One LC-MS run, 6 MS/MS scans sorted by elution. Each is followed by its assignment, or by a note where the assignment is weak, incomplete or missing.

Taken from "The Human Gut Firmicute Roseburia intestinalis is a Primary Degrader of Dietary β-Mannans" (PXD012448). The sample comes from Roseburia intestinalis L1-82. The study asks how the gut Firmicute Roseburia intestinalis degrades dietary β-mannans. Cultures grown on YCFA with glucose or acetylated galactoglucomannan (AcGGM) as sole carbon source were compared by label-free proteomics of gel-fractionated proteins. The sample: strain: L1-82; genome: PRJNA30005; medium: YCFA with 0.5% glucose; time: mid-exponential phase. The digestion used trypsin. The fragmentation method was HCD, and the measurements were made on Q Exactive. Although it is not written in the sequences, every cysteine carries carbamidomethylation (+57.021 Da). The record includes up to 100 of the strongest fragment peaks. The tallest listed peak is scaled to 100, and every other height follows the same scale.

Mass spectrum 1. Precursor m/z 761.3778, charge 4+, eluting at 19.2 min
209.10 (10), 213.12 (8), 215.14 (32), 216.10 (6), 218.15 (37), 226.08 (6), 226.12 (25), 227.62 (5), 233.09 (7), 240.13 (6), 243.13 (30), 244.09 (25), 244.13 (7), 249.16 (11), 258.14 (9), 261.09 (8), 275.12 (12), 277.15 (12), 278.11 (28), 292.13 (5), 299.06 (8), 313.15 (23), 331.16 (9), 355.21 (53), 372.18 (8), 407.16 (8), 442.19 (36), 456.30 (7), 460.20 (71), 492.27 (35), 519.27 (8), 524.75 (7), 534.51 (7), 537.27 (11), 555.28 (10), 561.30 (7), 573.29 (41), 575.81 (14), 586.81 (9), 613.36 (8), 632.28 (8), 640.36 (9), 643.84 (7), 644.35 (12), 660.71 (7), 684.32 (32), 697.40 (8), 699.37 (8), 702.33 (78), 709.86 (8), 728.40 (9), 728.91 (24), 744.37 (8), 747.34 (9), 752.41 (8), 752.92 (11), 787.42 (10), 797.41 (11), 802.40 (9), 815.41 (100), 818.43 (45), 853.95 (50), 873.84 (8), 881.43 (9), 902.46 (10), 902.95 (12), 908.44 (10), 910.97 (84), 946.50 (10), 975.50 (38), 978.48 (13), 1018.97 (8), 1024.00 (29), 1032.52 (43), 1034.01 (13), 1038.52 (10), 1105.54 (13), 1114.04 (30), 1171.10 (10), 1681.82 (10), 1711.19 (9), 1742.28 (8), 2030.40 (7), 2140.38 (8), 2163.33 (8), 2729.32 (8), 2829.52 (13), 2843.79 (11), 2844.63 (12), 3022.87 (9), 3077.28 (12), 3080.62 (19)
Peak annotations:
y2+ +AK 218.15
y3+ +H 355.21
y4+ +H 492.27
y7+ +PYE 881.43
y8++ +R 519.27
y9++ +I 575.81
y13++ 818.43
y14++ +A 853.95
y15++ +N 910.97
y16++ +E 975.50
y17++ +N 1032.52
y18++ +Y 1114.04
b3+ +SDK 331.16
b4+ +E 460.20
b5+ +I 573.29
b6+ +E 702.33
b7+ +I 815.41
b8+ +Y 978.48
y12-NH3++ 752.41
y15-NH3++ 902.46
y17-NH3++ 1024.00
y18-NH3++ 1105.54
b3-H2O+ 313.15
b4-H2O+ 442.19
b5-H2O+ 555.28
b6-H2O+ 684.32
b7-H2O+ 797.41
a7+ 787.42
int. HA 209.10
int. EI-CO 215.14
int. NE-CO 216.10
int. NE-H2O 226.08
int. KE-H2O 240.13
int. EI 243.13
int. NE 244.09
int. DK 244.13
int. IY-CO 249.16
int. KE 258.14
int. HH 275.12
int. IY 277.15
int. YN 278.11
int. EIE 372.18
int. YNE 407.16
Candidate sequences:
1. SDKEIEIYNENADEIKIRPYEHHAK isolated at M+1 (confident, 98%)

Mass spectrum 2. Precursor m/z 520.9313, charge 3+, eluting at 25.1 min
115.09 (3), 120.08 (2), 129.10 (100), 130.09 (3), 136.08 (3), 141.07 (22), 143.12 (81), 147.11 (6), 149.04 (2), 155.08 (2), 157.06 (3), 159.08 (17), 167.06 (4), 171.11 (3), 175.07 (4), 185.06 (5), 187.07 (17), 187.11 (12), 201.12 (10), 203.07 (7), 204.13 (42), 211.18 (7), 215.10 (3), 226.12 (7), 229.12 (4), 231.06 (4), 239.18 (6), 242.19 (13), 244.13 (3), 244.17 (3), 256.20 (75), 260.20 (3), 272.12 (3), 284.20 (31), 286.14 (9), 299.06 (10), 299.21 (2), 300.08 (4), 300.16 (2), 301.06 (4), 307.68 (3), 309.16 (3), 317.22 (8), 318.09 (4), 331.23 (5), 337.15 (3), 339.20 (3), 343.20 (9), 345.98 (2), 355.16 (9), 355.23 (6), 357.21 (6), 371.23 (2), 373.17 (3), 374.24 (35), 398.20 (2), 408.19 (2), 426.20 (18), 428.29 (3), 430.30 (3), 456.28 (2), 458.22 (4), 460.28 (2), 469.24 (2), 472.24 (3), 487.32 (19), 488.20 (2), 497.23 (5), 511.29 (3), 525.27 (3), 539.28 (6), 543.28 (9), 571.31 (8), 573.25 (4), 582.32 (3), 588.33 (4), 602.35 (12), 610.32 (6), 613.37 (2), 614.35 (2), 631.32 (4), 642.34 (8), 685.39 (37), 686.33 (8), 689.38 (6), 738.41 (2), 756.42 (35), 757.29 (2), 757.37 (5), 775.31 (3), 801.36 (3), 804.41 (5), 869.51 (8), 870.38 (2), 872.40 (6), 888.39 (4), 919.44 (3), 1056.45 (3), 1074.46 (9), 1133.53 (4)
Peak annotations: nothing assigned
Candidate sequences: no peptide assigned

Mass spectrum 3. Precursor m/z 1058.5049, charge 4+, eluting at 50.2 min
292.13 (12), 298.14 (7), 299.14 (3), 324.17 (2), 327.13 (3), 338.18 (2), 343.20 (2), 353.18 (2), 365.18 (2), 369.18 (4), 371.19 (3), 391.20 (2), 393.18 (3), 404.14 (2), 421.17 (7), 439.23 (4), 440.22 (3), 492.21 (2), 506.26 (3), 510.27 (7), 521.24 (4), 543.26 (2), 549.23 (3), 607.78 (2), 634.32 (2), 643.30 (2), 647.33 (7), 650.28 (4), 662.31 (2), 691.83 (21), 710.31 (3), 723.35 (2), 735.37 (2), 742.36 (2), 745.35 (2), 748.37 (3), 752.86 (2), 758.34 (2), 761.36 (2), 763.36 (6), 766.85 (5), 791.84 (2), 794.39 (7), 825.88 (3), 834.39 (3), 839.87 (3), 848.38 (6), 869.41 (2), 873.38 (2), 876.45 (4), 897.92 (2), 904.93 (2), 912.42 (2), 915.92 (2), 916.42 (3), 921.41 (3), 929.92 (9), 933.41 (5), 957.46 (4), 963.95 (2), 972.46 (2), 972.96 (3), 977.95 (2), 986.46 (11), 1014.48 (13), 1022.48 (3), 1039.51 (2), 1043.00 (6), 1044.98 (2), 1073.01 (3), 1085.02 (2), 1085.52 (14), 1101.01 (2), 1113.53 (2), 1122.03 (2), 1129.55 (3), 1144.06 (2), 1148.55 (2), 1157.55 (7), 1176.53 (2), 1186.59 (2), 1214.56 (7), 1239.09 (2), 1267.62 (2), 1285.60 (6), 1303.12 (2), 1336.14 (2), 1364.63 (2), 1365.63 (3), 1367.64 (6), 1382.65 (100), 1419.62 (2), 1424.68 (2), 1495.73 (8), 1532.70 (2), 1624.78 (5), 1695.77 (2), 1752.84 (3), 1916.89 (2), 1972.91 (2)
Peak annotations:
y2+ +YR 338.18
y3+ +T 439.23
y4+ +A 510.27
y5+ +H 647.33
y5++ 324.17
y6+ +F 794.39
y7+ +Y 957.46
y8+ +G 1014.48
y9+ +A 1085.52
y9++ 543.26
y10+ +E 1214.56
y10++ 607.78
y11+ +A 1285.60
y11++ 643.30
y12+ +P 1382.65
y12++ 691.83
y13+ +I 1495.73
y13++ 748.37
y14+ +E 1624.78
y15+ +Q 1752.84
y18++ +GAY 1022.48
y19++ +T 1073.01
y20++ +I 1129.55
y22++ +YI 1267.62
b6+ 761.36
b8+ +GD 933.41
b10+ +KD 1176.53
b12+ +EN 1419.62
b12++ 710.31
b13+ +L 1532.70
b13++ 766.85
b14+ +Y 1695.77
b14++ 848.38
b15++ +Y 929.92
b16++ +I 986.46
b17++ +I 1043.00
b19++ +TG 1122.03
b20++ +A 1157.55
b21++ +Y 1239.09
b22++ +Q 1303.12
b23++ +E 1367.64
y12-H2O+ 1364.63
y12-NH3+ 1365.63
b8-CH4SO+ 869.41
b13-NH3++ 758.34
b14-NH3++ 839.87
b15-NH3++ 921.41
b16-NH3++ 977.95
b18-NH3++ 1085.02
b19-NH3++ 1113.53
b20-H2O++ 1148.55
int. YQ 292.13
int. PAE 298.14
int. YY-CO 299.14
int. YY 327.13
int. ITGA 343.20
int. QEI-H2O 353.18
int. PAEA 369.18
int. QEI 371.19
int. NLY 391.20
int. TGAY 393.18
int. YQE 421.17
int. LYY 440.22
int. AYQE 492.21
Candidate sequences:
1. ITM(+15.99)ENRGDKDENLYYIITGAYQEIPAEAGYFHATYR isolated at M+2 (confident, 99%)

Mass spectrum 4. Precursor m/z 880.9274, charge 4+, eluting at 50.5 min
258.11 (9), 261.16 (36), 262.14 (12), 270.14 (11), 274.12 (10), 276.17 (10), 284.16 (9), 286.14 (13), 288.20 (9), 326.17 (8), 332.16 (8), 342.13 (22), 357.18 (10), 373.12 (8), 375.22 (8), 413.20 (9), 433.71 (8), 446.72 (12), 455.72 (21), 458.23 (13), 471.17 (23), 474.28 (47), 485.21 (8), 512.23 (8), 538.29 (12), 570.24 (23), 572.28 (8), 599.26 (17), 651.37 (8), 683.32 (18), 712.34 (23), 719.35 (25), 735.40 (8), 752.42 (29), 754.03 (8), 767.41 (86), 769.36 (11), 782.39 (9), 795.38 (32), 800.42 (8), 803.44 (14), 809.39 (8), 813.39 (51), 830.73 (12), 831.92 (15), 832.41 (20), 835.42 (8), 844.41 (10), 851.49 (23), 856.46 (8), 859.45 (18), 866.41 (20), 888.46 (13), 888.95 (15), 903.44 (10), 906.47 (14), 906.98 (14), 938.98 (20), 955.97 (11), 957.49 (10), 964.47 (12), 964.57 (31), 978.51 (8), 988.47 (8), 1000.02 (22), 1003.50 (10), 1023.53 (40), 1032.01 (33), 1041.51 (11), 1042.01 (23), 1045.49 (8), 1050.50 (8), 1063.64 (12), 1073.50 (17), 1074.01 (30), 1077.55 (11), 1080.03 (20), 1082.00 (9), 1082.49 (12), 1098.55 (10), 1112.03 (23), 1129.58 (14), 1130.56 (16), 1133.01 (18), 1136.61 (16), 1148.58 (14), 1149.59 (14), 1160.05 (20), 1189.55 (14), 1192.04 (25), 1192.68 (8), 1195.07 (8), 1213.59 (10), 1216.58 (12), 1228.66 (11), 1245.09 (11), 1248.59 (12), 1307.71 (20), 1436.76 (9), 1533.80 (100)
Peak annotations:
y2+ +IR 288.20
y3+ +W 474.28
y6+ +TLD 803.44
y13++ 831.92
y14++ +L 888.46
y15++ +T 938.98
y16++ +E 1003.50
y17++ +G 1032.01
y18++ +C 1112.03
y19++ +C 1192.04
y20++ +L 1248.59
b4+ 485.21
b5+ +N 599.26
b6+ +L 712.34
b7+ +T 813.39
b8++ +P 455.72
b9+ +I 1023.53
b10+ +L 1136.61
y4-NH3+ 572.28
y14-CH4SO++ 856.46
y15-CH4SO++ 906.98
y17-CH4SO++ 1000.02
y18-CH4SO++ 1080.03
y19-CH4SO++ 1160.05
y20-CH4SO++ 1216.58
b7-H2O+ 795.38
b8-H2O++ 446.72
y13++ 13C 832.41
y14++ 13C 888.95
Candidate sequences:
1. AFEHNLTPILCCGETLEQREM(+15.99)GITLDWIR isolated at M+2 (confident, 99%)

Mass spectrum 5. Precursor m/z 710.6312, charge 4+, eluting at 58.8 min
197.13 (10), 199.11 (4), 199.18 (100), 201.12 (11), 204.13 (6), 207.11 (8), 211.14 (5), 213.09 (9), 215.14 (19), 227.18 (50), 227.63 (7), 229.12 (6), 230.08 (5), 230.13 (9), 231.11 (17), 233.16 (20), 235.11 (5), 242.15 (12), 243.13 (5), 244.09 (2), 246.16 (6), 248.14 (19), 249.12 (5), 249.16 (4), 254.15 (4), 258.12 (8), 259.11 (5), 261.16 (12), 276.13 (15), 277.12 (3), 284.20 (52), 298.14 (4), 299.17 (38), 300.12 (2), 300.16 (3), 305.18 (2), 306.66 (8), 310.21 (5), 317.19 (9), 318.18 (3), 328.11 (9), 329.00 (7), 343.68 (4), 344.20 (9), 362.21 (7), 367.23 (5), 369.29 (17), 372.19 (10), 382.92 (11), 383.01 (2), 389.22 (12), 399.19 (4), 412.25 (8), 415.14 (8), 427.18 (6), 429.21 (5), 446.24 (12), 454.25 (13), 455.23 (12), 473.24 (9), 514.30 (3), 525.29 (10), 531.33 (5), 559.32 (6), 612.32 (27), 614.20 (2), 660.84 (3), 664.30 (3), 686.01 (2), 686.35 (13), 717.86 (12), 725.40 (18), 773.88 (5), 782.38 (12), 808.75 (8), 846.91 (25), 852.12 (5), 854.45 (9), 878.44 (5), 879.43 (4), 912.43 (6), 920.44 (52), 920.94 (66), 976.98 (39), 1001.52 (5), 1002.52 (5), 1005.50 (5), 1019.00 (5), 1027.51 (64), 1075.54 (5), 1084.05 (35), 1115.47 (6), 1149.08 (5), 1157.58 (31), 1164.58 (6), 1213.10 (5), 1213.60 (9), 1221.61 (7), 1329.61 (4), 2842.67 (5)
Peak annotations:
y2+ +AR 246.16
y3+ +A 317.19
y4+ +H 454.25
y4++ 227.63
y5+ +A 525.29
y6+ +S 612.32
y6++ 306.66
y7+ +I 725.40
y8+ +E 854.45
y9+ +F 1001.52
y10+ +Y 1164.58
y11++ +R 660.84
y12++ +N 717.86
y13++ +E 782.38
y14++ +E 846.91
y15++ +F 920.44
y16++ +L 976.98
y17++ +T 1027.51
y18++ +L 1084.05
y19++ +F 1157.58
y20++ +Q 1221.61
b2+ +LL 227.18
b3+ +G 284.20
y17-NH3++ 1019.00
y18-NH3++ 1075.54
y20-NH3++ 1213.10
a2+ 199.18
int. LT-H2O 197.13
int. IS 201.12
int. LT 215.14
int. FL-CO 233.16
int. IQ 242.15
int. EI 243.13
int. EN 244.09
int. QF-CO 248.14
int. FE-CO 249.12
int. FE-H2O 259.11
int. FL 261.16
int. QF 276.13
int. FE 277.12
int. GIQ 299.17
int. FLT-H2O 344.20
int. FLT 362.21
int. IQF 389.22
int. LGIQ 412.25
int. GIQF 446.24
y15++ 13C 920.94
y9+ 13C 1002.52
y20-NH3++ 13C 1213.60
Candidate sequences:
1. LLGIQFLTLFEENRYFEISAHAAR isolated at M+1 (confident, 99%)

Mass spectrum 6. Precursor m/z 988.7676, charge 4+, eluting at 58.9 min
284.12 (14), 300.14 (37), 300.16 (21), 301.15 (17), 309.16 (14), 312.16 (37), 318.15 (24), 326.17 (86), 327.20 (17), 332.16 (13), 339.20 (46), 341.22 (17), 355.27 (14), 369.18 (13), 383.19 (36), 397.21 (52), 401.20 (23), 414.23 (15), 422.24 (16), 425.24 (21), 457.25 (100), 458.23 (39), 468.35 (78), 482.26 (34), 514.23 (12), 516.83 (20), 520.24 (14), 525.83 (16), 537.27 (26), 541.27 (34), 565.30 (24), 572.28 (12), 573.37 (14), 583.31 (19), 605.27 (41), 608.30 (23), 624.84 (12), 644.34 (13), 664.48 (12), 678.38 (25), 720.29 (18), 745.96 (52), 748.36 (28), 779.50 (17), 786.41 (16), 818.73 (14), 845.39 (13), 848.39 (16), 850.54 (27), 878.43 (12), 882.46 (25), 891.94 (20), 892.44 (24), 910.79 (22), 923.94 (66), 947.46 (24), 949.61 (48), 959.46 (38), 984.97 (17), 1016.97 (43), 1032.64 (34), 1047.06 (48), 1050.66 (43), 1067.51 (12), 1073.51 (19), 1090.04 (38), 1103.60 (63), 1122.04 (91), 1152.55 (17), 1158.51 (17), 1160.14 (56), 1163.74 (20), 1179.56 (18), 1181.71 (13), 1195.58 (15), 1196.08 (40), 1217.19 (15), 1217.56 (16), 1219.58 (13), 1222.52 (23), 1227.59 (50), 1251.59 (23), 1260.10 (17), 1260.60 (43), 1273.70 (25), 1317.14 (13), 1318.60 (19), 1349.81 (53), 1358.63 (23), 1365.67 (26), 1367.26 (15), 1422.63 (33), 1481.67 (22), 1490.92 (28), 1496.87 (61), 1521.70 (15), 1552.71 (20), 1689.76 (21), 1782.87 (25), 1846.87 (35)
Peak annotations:
y4+ 458.23
y5+ +M(+15.99) 605.27
y6+ +D 720.29
y7+ +K 848.39
y8+ +V 947.46
y10+ +CD 1222.52
y12+ +TV 1422.63
y13+ +V 1521.70
y16+ +PVE 1846.87
y16++ 923.94
y17++ +A 959.46
y18++ +D 1016.97
y19++ +I 1073.51
y20++ +P 1122.04
y20+++ 748.36
y22++ +PN 1227.59
y22+++ 818.73
y24++ +DF 1358.63
b3+ +KLL 355.27
b4+ +L 468.35
b6+ +PV 664.48
b7+ +D 779.50
b8+ +A 850.54
b9+ +V 949.61
b10+ +T 1050.66
b10++ 525.83
b11+ +I 1163.74
b13+ +AD 1349.81
b14+ +F 1496.87
y5-CH4SO+ 541.27
y10-CH4SO+ 1158.51
y16-CH4SO+ 1782.87
y16-CH4SO++ 891.94
y18-CH4SO++ 984.97
y20-CH4SO++ 1090.04
y22-CH4SO++ 1195.58
b10-H2O+ 1032.64
b10-H2O++ 516.83
b11-H2O++ 573.37
int. DAP 284.12
int. IAD 300.16
int. PNP 309.16
int. PVD 312.16
int. PID 326.17
int. PVDA 383.19
int. PIDA 397.21
int. TIAD 401.20
int. PNPI 422.24
int. LPVD 425.24
int. PVDAV 482.26
int. PNPID 537.27
int. PVDAVT 583.31
int. PNPIDA 608.30
y16-CH4SO++ 13C 892.44
y22-CH4SO++ 13C 1196.08
Candidate sequences:
1. KLLLPVDAVTIADFPNPIDAPVEVTVCDVKDM(+15.99)PADR isolated at M+2 (confident, 98%)